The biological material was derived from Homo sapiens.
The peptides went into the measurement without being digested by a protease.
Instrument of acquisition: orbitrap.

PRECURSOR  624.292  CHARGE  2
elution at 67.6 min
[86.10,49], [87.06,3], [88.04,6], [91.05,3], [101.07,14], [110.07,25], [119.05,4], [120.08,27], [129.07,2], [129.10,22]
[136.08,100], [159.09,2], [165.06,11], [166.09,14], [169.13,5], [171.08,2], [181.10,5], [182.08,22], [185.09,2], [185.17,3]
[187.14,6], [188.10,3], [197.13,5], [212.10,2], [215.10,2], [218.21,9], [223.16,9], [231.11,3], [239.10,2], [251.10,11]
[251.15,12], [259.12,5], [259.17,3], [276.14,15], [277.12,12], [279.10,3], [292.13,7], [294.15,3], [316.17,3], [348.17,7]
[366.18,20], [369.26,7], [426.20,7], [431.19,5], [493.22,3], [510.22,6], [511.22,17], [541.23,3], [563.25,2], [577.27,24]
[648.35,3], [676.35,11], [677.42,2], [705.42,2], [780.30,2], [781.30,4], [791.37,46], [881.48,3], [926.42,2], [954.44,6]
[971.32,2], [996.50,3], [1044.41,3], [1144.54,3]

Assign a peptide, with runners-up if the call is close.
#1 HIDPNVDYQF (very high, 99%)

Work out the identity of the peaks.
166.09 y1; 294.15 y2; 251.15 b2; 366.18 b3; 577.27 b5; 676.35 b6; 791.37 b7; 954.44 b8; 276.14 y2-H2O; 277.12 y2-NH3; 348.17 b3-H2O; 223.16 a2; 648.35 a6; 212.10 PN internal; 215.10 VD internal; 251.10 DY-CO internal; 279.10 DY internal; 292.13 YQ internal; 426.20 DPNV internal; 86.10 imm. L/I; 87.06 imm. N; 88.04 imm. D; 101.07 imm. Q; 110.07 imm. H; 120.08 imm. F; 136.08 imm. Y

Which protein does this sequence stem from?
Cytokine receptor-like factor 3 (CRLF3, Q8IUI8), residues 238 to 247.

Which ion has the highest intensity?
The peak at m/z 136.08 is the ion imm. Y, which here means the immonium ion of tyrosine.

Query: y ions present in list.
y1 and y2.